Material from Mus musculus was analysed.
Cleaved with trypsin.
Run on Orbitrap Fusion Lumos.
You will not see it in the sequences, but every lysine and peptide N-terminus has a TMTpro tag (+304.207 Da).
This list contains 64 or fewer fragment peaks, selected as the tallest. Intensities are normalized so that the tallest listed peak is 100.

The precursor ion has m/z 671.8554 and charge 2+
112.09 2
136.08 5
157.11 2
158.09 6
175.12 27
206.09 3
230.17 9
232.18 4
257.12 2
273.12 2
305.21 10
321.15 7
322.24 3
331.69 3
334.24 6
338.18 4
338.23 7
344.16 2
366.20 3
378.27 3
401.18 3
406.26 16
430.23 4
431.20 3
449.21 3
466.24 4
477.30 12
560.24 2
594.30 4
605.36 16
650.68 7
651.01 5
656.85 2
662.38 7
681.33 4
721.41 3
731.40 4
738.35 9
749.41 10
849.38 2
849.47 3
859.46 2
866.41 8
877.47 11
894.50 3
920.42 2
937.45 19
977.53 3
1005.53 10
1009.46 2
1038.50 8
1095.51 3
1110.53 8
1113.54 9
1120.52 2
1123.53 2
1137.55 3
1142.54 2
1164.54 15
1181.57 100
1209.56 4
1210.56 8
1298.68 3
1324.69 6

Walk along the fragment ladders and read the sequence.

The precursor, m/z 671.8554 with charge state 2+, has neutral mass 1341.696 Da.

The y ladder begins at 19.018 (water plus a proton) and is read from the C-terminus:
y1 175.12: +156.10 = R
y2 338.18: +163.06 = Y
y3 466.24: +128.06 = Q
y4 594.30: +128.06 = Q
y5 681.33: +87.03 = S
y6 738.35: +57.02 = G
y7 866.41: +128.06 = Q
y8 937.45: +71.04 = A
End of the y ladder to MH+: 405.25 = T with the terminal +304.21

The b series is read from the N-terminus and starts from a proton (1.007):
b1 406.26: +405.25 = T with the terminal +304.21
b2 477.30: +71.04 = A
b3 605.36: +128.06 = Q
b4 662.38: +57.02 = G
b5 749.41: +87.03 = S
b6 877.47: +128.06 = Q
b7 1005.53: +128.06 = Q
Gap between the last b ion and the whole peptide (MH+, less water): 319.16 = a gap that could be R + Y

matched_peptide = TAQGSQQYR; calculated_mass = 1341.696 Da.

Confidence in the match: 99%
Interpreted peaks: 175.12 -> y(1) | 338.18 -> y(2) | 466.24 -> y(3) | 594.30 -> y(4) | 681.33 -> y(5) | 738.35 -> y(6) | 866.41 -> y(7) | 937.45 -> y(8) | 406.26 -> b(1) | 477.30 -> b(2) | 605.36 -> b(3) | 662.38 -> b(4) | 749.41 -> b(5) | 877.47 -> b(6) | 1005.53 -> b(7) | 157.11 -> y(1)-H2O | 158.09 -> y(1)-NH3 | 321.15 -> y(2)-NH3 | 449.21 -> y(3)-NH3 | 849.38 -> y(7)-NH3 | 920.42 -> y(8)-NH3 | 731.40 -> b(5)-H2O | 859.46 -> b(6)-H2O | 378.27 -> a(1) | 721.41 -> a(5) | 849.47 -> a(6) | 977.53 -> a(7) | 257.12 -> int(QQ) | 273.12 -> int(QGS) | 344.16 -> int(SQQ) | 401.18 -> int(QGSQ) | 112.09 -> Imm-R-NH3 | 136.08 -> Imm-Y | 305.21 -> tag ion